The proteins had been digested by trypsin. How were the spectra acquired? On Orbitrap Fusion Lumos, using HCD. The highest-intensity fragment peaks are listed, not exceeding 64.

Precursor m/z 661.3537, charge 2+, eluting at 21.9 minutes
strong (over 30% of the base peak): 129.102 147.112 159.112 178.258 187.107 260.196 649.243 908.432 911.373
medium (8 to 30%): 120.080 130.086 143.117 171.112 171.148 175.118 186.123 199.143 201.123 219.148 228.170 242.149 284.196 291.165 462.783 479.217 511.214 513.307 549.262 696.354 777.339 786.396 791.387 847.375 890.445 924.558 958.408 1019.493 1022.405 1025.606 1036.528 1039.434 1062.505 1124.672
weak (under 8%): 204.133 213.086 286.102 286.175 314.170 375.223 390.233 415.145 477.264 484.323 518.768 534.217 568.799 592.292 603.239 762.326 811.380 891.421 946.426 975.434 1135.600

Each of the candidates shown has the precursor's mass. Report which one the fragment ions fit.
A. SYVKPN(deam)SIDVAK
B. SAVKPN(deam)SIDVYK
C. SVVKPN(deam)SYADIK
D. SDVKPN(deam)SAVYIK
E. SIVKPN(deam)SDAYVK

Answer: C
How many b and y ions match? 2 for A, 1 for B, 12 for C, 3 for D and 2 for E.

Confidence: near certain
Marked peaks: y1-H2O 129.102 | y8 908.432 | b2 187.107 | int(PN(deam)SYAD) 649.243 | a2 159.112 | y2 260.196 | y1 147.112 | b10 1062.505 | y6 696.354 | y1-NH3 130.086 | y9 1036.528 | y9-NH3 1019.493 | y10 1135.600 | y7 811.380 | y3 375.223 | int(PN(deam)SYA) 534.217 | y5-NH3 592.292 | y9^2 518.768 | b3 286.175